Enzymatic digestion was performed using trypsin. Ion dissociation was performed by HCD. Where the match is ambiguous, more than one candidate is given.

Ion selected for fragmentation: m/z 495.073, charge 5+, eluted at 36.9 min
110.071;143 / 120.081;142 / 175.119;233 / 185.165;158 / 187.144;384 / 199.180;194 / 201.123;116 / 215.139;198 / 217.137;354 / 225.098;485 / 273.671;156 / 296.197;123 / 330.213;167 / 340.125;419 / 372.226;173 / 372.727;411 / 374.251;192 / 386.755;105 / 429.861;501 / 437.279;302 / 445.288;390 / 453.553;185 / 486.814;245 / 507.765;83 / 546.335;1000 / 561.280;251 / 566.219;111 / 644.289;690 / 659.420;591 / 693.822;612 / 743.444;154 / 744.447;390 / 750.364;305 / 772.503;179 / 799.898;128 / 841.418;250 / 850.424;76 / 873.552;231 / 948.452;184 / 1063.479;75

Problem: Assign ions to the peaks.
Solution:
175.119,y1
374.251,y3
445.288,y4
546.335,y5
273.671,y5 2+
659.420,y6
330.213,y6 2+
772.503,y7
386.755,y7 2+
873.552,y8
437.279,y8 2+
486.814,y9 2+
225.098,b2
340.125,b3
566.219,b5
644.289,b11 2+
429.861,b11 3+
693.822,b12 2+
750.364,b13 2+
799.898,b14 2+
850.424,b15 2+
841.418,b15-H2O 2+
187.144,internal-TI-CO
201.123,internal-VT
215.139,internal-TI
372.226,internal-TAAK
110.071,immonium H

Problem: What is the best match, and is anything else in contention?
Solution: SHDPEEAIRHDVIVTIITAAKR
Probability: 99%
Other possibilities: none

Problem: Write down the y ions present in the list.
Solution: y1, y3, y4, y5, y6, y7, y8 and y9.

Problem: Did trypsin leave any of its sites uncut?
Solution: missed=2; after R9 and K21.

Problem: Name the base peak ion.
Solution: You are looking at y5 at m/z 546.335, which corresponds to the last 5 residues (TAAKR), charge 1+.

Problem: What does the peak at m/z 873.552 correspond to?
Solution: Peak at m/z 873.552, assigned y8: the last 8 residues (TIITAAKR), charge 1+.